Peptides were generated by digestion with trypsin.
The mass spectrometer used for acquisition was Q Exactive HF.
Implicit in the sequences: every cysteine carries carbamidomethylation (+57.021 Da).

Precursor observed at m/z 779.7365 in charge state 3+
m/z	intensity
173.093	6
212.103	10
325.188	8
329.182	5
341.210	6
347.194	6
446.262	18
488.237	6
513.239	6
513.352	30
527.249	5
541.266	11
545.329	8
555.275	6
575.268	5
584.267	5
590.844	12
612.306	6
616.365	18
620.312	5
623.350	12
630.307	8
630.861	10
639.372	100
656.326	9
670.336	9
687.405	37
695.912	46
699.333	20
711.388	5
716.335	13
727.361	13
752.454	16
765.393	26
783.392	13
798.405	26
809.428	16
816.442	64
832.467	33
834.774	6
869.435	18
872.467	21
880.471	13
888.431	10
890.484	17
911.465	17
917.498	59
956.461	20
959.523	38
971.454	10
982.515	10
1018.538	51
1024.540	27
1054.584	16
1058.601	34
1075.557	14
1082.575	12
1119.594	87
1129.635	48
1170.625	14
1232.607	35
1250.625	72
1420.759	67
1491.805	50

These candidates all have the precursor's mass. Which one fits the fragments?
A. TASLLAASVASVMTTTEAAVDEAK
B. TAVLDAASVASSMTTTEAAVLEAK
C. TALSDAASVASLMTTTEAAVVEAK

Choice C (TALSDAASVASLMTTTEAAVVEAK). Series b and y, matched ions: 2 for A, 2 for B and 13 for C.

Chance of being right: 99%
Explained peaks: b2 = 173.093, y3-H2O = 329.182, y3 = 347.194, y4 = 446.262, b5 = 488.237, b6-H2O = 541.266, y5 = 545.329, b7-H2O = 612.306, y6 = 616.365, b7 = 630.307, y7 = 687.405, b8-H2O = 699.333, b9-H2O = 798.405, y8 = 816.442, b10-H2O = 869.435, y9 = 917.498, b11-H2O = 956.461, y10 = 1018.538, y11 = 1119.594, y12-H2O = 1232.607, y12 = 1250.625
Likely also present: ATPNLIAIRPADGTEVAGAYAVWLRDELK (4+), giving y8 = 1058.601, y9 = 1129.635, y12 = 1420.759, y13 = 1491.805